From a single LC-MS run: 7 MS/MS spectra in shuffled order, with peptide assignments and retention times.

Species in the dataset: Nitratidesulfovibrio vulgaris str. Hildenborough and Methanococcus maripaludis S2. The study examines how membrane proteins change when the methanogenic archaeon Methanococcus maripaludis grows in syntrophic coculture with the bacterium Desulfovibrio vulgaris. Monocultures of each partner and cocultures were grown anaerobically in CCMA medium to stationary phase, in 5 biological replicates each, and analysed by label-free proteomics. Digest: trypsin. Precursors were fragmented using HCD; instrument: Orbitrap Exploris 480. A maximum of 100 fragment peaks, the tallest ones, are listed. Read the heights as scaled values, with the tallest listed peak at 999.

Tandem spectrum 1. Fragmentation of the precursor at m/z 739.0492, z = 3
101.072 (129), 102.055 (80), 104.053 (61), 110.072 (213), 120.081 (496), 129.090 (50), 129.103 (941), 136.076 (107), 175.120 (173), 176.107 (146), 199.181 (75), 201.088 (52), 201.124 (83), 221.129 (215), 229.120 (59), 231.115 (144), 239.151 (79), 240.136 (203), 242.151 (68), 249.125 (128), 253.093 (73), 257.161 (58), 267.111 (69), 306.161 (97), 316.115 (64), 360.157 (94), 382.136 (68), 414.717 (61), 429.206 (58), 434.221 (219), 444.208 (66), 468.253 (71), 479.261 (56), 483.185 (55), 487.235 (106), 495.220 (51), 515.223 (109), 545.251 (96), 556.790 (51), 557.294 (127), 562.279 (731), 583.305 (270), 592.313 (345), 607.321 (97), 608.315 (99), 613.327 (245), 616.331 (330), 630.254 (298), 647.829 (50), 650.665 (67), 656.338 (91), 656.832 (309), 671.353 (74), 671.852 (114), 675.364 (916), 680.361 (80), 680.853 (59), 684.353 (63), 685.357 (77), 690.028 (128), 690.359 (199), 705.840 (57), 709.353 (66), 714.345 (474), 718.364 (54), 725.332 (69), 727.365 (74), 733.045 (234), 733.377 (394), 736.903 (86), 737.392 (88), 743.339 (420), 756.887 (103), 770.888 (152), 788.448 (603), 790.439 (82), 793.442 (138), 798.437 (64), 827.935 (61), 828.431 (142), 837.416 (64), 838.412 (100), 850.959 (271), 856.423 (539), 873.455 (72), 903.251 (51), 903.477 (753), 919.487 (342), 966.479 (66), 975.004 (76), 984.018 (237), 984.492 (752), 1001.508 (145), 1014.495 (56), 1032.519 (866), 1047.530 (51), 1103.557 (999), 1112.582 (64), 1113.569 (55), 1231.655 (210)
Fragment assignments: 175.120 y1; 306.161 y2; 434.221 y3; 562.279 y4; 675.364 y5; 788.448 y6; 903.477 y7; 1032.519 y8; 1103.557 y9; 1231.655 y10; 616.331 y10++; 680.361 y11++; 736.903 y12++; 793.442 y13++; 850.959 y14++; 919.487 y15++; 613.327 y15+++; 984.018 y16++; 656.338 y16+++; 690.028 y17+++; 249.125 b2; 515.223 b4; 630.254 b5; 743.339 b6; 856.423 b7; 984.492 b8; 1112.582 b9; 556.790 b9++; 592.313 b10++; 656.832 b11++; 714.345 b12++; 770.888 b13++; 545.251 y4-NH3; 607.321 y10-H2O++; 671.353 y11-H2O++; 671.852 y11-NH3++; 975.004 y16-H2O++; 231.115 b2-H2O; 360.157 b3-H2O; 725.332 b6-H2O; 838.412 b7-H2O; 966.479 b8-H2O; 583.305 b10-H2O++; 647.829 b11-H2O++; 705.840 b12-NH3++; 221.129 a2; 487.235 a4; 828.431 a7; 733.045 parent-H2O+++; 733.377 parent-NH3+++; 201.088 int(AE); 201.124 int(DL-CO); 229.120 int(DL); 242.151 int(LQ); 253.093 int(HD); 257.161 int(QK); 267.111 int(EH); 316.115 int(AED); 382.136 int(EHD); 444.208 int(KAED); 479.261 int(HDLL); 483.185 int(TEHD); 495.220 int(EHDL); 101.072 immonium Q; 102.055 immonium E; 104.053 immonium M; 110.072 immonium H; 120.081 immonium F; 690.359 y17+++ M+1
Candidate: FTEHDLLQKAEDIIQQMR
Match probability: 99%
Alternative assignments: -
Retention time: 48.4 min

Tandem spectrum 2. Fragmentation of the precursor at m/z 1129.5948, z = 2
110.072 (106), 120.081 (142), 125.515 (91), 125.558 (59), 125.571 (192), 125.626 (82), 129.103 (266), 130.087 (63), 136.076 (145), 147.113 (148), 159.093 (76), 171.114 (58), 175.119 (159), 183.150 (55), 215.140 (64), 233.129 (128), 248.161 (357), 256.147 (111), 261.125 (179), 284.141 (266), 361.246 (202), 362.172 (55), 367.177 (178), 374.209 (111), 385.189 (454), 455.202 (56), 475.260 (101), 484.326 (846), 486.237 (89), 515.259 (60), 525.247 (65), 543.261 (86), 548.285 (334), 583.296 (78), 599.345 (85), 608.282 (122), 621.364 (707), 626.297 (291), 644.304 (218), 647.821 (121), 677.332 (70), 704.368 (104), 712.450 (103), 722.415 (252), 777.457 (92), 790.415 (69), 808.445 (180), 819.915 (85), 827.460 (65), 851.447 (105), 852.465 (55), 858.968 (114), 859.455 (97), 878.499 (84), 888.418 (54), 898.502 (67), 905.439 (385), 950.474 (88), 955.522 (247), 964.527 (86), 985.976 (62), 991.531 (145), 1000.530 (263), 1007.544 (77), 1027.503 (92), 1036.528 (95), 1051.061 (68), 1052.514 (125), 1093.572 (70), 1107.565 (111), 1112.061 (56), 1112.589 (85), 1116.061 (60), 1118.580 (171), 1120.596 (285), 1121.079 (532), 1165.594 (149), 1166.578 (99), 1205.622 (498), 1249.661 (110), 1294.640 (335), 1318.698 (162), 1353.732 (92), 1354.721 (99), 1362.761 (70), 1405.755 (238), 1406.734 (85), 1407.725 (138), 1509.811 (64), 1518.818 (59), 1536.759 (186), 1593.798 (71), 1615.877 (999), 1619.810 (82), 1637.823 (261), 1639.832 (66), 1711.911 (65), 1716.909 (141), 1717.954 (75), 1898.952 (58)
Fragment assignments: 147.113 y1; 248.161 y2; 361.246 y3; 621.364 y5; 722.415 y6; 851.447 y7; 964.527 y8; 1093.572 y9; 1353.732 y11; 548.285 b4; 677.332 b5; 790.415 b6; 905.439 b7; 1052.514 b8; 1165.594 b9; 583.296 b9++; 1294.640 b10; 647.821 b10++; 1407.725 b11; 704.368 b11++; 1536.759 b12; 1637.823 b13; 129.103 y1-H2O; 130.087 y1-NH3; 888.418 b7-NH3; 1619.810 b13-H2O; 1120.596 parent-H2O++; 1121.079 parent-NH3++; 362.172 int(TPY); 374.209 int(PYL); 475.260 int(TPYL); 120.081 immonium F; 136.076 immonium Y
Candidate: RYLDELDFLEIETPYLTK
Match probability: 99%
Alternative assignments: -
Likely interfering peptide: SATPWTPLSISYGADLDPVIR, 2+, precursor 1130.10. Ions: 175.119 y1; 484.326 y4; 543.261 b5; 644.304 b6; 827.460 y7; 898.502 y8; 955.522 y9; 1205.622 y11; 1318.698 y12; 1518.818 y14; 1615.877 y15
Retention time: 44.6 min

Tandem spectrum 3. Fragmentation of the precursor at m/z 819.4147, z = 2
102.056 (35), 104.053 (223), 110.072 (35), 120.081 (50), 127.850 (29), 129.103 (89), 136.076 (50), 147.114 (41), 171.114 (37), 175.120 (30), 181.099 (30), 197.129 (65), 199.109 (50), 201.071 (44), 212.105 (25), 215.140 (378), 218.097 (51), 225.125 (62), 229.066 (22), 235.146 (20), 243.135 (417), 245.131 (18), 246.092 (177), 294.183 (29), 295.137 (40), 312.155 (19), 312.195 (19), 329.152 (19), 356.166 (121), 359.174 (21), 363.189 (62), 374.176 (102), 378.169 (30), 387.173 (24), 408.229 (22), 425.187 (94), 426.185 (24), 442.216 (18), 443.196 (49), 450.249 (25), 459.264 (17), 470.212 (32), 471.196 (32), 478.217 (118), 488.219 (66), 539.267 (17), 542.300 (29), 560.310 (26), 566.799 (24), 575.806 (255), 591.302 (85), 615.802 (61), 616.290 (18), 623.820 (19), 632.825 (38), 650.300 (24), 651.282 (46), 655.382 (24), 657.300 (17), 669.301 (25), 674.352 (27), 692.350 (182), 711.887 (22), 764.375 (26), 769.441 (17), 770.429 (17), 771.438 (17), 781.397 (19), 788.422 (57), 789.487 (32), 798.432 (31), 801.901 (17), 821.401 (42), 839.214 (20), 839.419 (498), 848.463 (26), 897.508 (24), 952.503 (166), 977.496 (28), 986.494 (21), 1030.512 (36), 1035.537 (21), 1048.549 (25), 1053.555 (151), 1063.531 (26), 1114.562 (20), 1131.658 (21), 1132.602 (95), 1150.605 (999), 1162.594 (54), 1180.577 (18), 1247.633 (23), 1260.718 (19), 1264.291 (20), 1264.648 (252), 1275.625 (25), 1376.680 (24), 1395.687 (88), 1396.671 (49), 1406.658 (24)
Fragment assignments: 147.114 y1; 363.189 y3; 478.217 y4; 591.302 y5; 692.350 y6; 839.419 y7; 952.503 y8; 1053.555 y9; 1150.605 y10; 575.806 y10++; 1264.648 y11; 632.825 y11++; 1395.687 y12; 243.135 b2; 374.176 b3; 488.219 b4; 1275.625 b11; 129.103 y1-H2O; 821.401 y7-H2O; 1035.537 y9-H2O; 1132.602 y10-H2O; 566.799 y10-H2O++; 1247.633 y11-NH3; 623.820 y11-H2O++; 225.125 b2-H2O; 356.166 b3-H2O; 470.212 b4-H2O; 471.196 b4-NH3; 669.301 b6-NH3; 781.397 b7-H2O; 102.056 a1; 215.140 a2; 171.114 int(PT-CO); 181.099 int(PT-H2O); 199.109 int(PT); 212.105 int(NP); 218.097 int(MN-CO); 245.131 int(LM); 246.092 int(MN); 294.183 int(PTI-H2O); 312.195 int(PTI); 359.174 int(LMN); 459.264 int(PTIF); 560.310 int(PTIFT); 104.053 immonium M; 120.081 immonium F
Candidate: ELMNPTIFTIDSEK
Match probability: 99%
Alternative assignments: -
Likely interfering peptide: VYDVNAEGEFVLQR, 2+, precursor 819.91. Ions: 175.120 y1; 378.169 b3; 848.463 y7; 1048.549 y9; 1162.594 y10; 1376.680 y12
Retention time: 35.4 min

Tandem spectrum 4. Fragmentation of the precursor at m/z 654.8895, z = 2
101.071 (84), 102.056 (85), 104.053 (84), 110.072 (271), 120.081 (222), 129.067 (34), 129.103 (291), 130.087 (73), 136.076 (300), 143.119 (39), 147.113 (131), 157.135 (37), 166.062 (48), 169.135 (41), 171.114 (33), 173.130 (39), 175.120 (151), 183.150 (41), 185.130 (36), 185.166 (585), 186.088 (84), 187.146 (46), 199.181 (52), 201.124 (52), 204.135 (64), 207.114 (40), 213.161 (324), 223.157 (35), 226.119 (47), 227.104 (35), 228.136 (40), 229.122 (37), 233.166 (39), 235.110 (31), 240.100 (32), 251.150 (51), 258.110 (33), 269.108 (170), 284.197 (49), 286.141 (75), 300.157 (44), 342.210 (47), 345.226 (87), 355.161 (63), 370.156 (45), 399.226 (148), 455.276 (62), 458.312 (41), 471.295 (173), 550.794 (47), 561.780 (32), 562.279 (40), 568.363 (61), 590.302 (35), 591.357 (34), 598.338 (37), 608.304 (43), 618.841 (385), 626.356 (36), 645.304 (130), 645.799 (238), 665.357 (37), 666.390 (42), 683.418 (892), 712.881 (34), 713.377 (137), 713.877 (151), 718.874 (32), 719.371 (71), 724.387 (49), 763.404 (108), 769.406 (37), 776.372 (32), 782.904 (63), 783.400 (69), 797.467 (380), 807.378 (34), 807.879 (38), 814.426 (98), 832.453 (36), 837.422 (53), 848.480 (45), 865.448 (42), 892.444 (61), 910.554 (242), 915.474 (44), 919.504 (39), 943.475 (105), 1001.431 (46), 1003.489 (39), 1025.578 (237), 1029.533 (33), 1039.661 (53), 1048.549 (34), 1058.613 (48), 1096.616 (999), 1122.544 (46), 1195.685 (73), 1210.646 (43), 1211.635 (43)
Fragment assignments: 175.120 y1; 345.226 y3; 458.312 y4; 683.418 y6; 797.467 y7; 910.554 y8; 1025.578 y9; 1096.616 y10; 1195.685 y11; 213.161 b2; 284.197 b3; 399.226 b4; 626.356 b6; 666.390 y6-NH3; 185.166 a2; 143.119 int(VA-CO); 171.114 int(VA); 201.124 int(DL-CO); 226.119 int(PQ); 228.136 int(LN); 229.122 int(DL); 286.141 int(VAD); 300.157 int(ADL); 101.071 immonium Q
Candidate: IVADLNPQLGLR
Match probability: 99%
Alternative assignments: -
Likely interfering peptide: MHTLQLLPGIGK, 2+, precursor 654.38. Ions: 147.113 y1; 204.135 y2; 269.108 b2; 370.156 b3; 471.295 y5; 724.387 b6; 1039.661 y10
Retention time: 28.8 min

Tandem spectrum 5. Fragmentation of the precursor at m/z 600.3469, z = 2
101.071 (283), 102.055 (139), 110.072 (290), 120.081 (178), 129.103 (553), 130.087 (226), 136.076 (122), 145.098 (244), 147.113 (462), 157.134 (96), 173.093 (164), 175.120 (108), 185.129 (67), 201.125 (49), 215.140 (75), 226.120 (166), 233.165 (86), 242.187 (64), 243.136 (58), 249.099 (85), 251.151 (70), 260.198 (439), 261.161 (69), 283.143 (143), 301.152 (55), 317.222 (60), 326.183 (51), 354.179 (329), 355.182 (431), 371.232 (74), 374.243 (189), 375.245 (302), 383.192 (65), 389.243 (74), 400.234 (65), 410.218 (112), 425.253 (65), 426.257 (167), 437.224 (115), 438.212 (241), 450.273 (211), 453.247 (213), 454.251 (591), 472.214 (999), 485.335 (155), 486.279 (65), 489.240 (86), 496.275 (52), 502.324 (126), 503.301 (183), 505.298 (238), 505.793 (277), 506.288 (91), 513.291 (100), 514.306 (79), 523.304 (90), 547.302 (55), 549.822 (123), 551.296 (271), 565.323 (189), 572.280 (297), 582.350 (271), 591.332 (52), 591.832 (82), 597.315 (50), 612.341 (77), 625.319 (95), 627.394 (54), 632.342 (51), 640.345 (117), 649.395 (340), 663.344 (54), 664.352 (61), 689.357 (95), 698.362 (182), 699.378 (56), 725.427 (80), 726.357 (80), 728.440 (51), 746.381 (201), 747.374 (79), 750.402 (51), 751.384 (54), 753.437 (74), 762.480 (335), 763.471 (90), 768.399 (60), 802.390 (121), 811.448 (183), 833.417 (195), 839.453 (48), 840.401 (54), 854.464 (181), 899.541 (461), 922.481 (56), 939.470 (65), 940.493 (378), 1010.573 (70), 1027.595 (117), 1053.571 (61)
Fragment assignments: 147.113 y1; 260.198 y2; 389.243 y3; 502.324 y4; 649.395 y5; 762.480 y6; 899.541 y7; 450.273 y7++; 1027.595 y8; 514.306 y8++; 549.822 y9++; 173.093 b2; 301.152 b3; 438.212 b4; 551.296 b5; 698.362 b6; 811.448 b7; 940.493 b8; 1053.571 b9; 129.103 y1-H2O; 130.087 y1-NH3; 242.187 y2-H2O; 371.232 y3-H2O; 1010.573 y8-NH3; 505.298 y8-H2O++; 505.793 y8-NH3++; 283.143 b3-H2O; 922.481 b8-H2O; 145.098 a2; 410.218 a4; 523.304 a5; 591.832 parent-NH3++; 374.243 int(IFL); 101.071 immonium Q; 102.055 immonium E; 110.072 immonium H; 120.081 immonium F
Candidate: TAQHIFLELK
Match probability: 99%
Alternative assignments: -
Retention time: 25.5 min

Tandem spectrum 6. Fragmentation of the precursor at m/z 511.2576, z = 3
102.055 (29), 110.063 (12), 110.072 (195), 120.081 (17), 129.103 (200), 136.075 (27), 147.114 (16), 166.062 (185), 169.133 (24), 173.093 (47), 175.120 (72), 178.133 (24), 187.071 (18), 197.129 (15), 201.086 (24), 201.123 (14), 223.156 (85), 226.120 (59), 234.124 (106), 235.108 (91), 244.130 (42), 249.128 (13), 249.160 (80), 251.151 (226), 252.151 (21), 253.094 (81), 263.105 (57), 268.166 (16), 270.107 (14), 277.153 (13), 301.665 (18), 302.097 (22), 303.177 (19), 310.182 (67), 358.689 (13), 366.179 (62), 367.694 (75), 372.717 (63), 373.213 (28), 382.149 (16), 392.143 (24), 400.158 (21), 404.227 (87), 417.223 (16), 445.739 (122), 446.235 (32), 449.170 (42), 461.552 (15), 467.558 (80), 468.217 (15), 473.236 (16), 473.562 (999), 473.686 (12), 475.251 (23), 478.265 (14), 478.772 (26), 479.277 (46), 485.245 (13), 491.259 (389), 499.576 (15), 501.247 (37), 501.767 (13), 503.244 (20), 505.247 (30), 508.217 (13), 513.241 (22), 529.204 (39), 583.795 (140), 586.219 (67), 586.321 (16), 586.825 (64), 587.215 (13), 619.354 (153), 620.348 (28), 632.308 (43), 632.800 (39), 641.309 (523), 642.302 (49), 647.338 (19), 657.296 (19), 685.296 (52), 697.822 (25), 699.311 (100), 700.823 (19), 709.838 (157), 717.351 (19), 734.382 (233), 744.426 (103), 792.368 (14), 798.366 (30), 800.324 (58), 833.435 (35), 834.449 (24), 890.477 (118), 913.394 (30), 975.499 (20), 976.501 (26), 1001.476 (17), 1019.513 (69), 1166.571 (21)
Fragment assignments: 175.120 y1; 303.177 y2; 404.227 y3; 491.259 y4; 619.354 y5; 310.182 y5++; 734.382 y6; 367.694 y6++; 890.477 y8; 445.739 y8++; 1019.513 y9; 583.795 y10++; 641.309 y11++; 709.838 y12++; 473.562 y12+++; 251.151 b2; 366.179 b3; 699.311 b6; 301.665 y5-NH3++; 717.351 y6-NH3; 358.689 y6-H2O++; 632.308 y11-H2O++; 632.800 y11-NH3++; 223.156 a2; 505.247 parent-H2O+++; 187.071 int(EG); 235.108 int(DF-CO); 244.130 int(DK); 253.094 int(HD); 263.105 int(DF); 449.170 int(DFEG); 529.204 int(HDFE); 102.055 immonium E; 110.072 immonium H; 120.081 immonium F
Candidate: IHDFEGVDKSTQR
Match probability: 99%
Alternative assignments: -
Retention time: 11.3 min

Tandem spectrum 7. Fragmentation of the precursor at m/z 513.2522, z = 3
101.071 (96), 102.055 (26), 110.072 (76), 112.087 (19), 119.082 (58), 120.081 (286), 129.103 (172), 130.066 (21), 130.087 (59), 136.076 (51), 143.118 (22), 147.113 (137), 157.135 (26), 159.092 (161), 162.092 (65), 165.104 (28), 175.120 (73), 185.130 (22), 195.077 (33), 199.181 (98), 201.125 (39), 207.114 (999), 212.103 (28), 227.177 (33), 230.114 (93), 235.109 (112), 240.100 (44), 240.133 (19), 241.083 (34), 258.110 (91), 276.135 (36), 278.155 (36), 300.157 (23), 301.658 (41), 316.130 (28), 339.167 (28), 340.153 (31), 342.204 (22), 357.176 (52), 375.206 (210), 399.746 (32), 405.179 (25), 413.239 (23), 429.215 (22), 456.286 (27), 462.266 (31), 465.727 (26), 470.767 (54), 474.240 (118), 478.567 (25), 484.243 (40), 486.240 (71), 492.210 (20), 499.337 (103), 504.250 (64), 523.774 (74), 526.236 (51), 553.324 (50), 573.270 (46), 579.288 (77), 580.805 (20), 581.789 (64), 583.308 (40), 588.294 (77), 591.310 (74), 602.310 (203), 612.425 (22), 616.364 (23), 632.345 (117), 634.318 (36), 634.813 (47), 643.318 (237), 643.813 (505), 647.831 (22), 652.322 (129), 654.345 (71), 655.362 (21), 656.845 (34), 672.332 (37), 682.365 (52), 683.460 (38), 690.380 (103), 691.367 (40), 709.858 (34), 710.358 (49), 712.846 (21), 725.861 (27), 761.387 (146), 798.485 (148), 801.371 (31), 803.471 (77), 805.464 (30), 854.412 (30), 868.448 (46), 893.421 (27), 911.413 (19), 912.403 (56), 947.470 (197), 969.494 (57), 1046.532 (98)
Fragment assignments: 147.113 y1; 278.155 y2; 375.206 y3; 504.250 y4; 632.345 y5; 761.387 y6; 947.470 y7; 474.240 y7++; 1046.532 y8; 523.774 y8++; 588.294 y9++; 652.322 y10++; 725.861 y11++; 484.243 y11+++; 235.109 b2; 492.210 b4; 129.103 y1-H2O; 130.087 y1-NH3; 486.240 y4-H2O; 465.727 y7-NH3++; 579.288 y9-H2O++; 643.318 y10-H2O++; 643.813 y10-NH3++; 573.270 b5-H2O; 207.114 a2; 230.114 int(QE-CO); 240.100 int(QE-H2O); 258.110 int(QE); 276.135 int(FQ); 316.130 int(WE); 339.167 int(QEV-H2O); 357.176 int(QEV); 405.179 int(FQE); 101.071 immonium Q; 102.055 immonium E; 120.081 immonium F; 159.092 immonium W
Candidate: SFQEVWEKEPMK
Match probability: 99%
Alternative assignments: -
Retention time: 25.2 min